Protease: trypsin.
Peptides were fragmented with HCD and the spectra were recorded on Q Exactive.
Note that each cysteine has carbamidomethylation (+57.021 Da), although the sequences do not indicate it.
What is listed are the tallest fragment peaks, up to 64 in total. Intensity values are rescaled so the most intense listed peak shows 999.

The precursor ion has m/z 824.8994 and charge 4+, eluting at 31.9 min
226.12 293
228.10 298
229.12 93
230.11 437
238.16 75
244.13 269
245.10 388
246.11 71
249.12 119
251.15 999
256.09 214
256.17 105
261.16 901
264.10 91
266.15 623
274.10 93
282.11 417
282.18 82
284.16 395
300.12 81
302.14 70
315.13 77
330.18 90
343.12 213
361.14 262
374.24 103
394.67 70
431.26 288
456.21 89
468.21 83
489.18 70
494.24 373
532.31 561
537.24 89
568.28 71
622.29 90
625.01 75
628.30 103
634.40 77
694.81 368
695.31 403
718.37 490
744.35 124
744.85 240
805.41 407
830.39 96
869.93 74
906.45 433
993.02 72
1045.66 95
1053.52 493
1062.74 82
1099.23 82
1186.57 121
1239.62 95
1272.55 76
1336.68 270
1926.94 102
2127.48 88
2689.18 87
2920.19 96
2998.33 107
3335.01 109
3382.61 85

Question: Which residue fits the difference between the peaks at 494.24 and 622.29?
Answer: Gap of 128.05 observed, consistent with residue mass 128.06 for glutamine (Q).

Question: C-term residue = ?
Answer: K, that is, lysine.

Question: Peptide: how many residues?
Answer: 31 amino acid residues.

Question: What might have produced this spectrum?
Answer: HIQDQHAQDISDVISASDPSVFTSGETGLNK (confident, 99%)

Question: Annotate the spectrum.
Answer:
251.15 b2
261.16 y2
266.15 int. PSV-H2O
532.31 y5
1053.52 y10
718.37 y7
906.45 y9
282.11 int. SDP-H2O
805.41 y8
695.31 b12²⁺ M+1
284.16 int. PSV
494.24 b4
694.81 b12²⁺
228.10 int. SAS-H2O
431.26 y4
1336.68 y13
244.13 y2-NH3
361.14 int. SASD
256.09 int. ASD-H2O
744.35 b13²⁺
1186.57 b10
249.12 int. FT
374.24 y3
628.30 b11-H2O²⁺
830.39 b7
1239.62 y12
274.10 int. ASD
229.12 int. DI
622.29 b5
537.24 b9²⁺
300.12 int. SDP
315.13 int. AQD
568.28 y11-NH3²⁺
246.11 int. SAS
302.14 int. SDV

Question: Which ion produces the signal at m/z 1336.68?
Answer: m/z 1336.68, ion y13, the last 13 residues (PSVFTSGETGLNK), charge 1+.

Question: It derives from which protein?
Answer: TonB-dependent receptor (DYL72_06965, A0A378ML96), residues 97 to 127; number of other genes with the same peptide: 3.